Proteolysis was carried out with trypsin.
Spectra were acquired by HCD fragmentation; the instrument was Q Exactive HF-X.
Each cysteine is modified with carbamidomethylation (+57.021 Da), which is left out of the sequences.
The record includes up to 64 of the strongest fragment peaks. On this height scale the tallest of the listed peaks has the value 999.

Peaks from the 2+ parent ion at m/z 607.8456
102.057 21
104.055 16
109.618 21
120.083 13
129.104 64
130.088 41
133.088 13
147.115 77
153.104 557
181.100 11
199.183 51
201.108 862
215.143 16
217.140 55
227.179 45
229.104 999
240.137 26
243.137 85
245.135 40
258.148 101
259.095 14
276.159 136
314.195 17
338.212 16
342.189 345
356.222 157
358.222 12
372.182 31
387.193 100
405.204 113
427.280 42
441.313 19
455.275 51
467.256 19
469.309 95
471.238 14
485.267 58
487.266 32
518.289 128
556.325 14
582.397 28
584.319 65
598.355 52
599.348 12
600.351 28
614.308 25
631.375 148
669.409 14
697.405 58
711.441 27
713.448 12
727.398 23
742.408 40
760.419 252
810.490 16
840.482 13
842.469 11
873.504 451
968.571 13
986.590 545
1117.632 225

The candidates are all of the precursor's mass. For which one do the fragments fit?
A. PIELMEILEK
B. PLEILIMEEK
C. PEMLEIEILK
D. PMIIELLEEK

Candidate D, PMIIELLEEK.

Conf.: secure
Labelled peaks:
  102.057 imm. E
  104.055 imm. M
  129.104 y1-18
  130.088 y1-17
  147.115 y1
  199.183 internal II-28
  201.108 a2
  215.143 internal IE-28
  217.140 internal MI-28
  227.179 internal II
  229.104 b2
  243.137 internal IE
  245.135 internal MI
  258.148 y2-18
  259.095 internal EE
  276.159 y2
  314.195 a3
  338.212 internal IIE-18
  342.189 b3
  356.222 internal IIE
  358.222 internal MII
  372.182 internal LEE
  387.193 y3-18
  405.204 y3
  427.280 a4
  455.275 b4
  469.309 internal IIEL
  485.267 internal ELLE
  487.266 internal MIIE
  518.289 y4
  556.325 a5
  584.319 b5
  631.375 y5
  669.409 a6
  697.405 b6
  742.408 y6-18
  760.419 y6
  810.490 b7
  873.504 y7
  968.571 y8-18
  986.590 y8
  1117.632 y9